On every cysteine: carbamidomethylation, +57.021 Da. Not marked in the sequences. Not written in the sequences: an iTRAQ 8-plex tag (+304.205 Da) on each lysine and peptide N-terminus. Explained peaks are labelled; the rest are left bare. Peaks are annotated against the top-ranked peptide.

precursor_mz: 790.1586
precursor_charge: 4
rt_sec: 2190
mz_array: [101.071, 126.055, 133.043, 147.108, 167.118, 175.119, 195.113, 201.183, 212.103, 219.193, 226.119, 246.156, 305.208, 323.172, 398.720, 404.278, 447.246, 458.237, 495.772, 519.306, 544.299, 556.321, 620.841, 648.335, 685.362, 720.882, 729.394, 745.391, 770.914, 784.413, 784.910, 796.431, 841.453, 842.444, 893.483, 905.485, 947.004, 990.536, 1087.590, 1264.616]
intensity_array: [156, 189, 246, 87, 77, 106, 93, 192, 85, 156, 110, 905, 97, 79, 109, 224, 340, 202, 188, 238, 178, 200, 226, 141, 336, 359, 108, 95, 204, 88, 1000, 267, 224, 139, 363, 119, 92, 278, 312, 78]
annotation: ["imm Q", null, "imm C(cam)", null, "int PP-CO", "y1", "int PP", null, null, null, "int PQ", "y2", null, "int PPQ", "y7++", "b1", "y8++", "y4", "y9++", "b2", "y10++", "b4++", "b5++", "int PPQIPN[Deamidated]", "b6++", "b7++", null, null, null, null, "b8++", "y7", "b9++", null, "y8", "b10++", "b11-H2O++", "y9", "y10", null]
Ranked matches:
1. VDCKEEAQIQTCPPPPQIPN[Deamidated]AR: very strong, 99%
Bond coverage: 16 of 21
Species: Capra hircus
Residues the ladder does not order: C3-K4, T11-C12, P16-I18, P19-N20

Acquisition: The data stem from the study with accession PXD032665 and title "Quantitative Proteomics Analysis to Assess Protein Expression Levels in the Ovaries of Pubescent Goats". This one is from Capra hircus. Conditions of this sample: strain: Anhui white goat; material: ovary; itraq mix: prepubertal and pubertal ovaries. The proteins were cleaved with trypsin. Acquired on Q Exactive HF.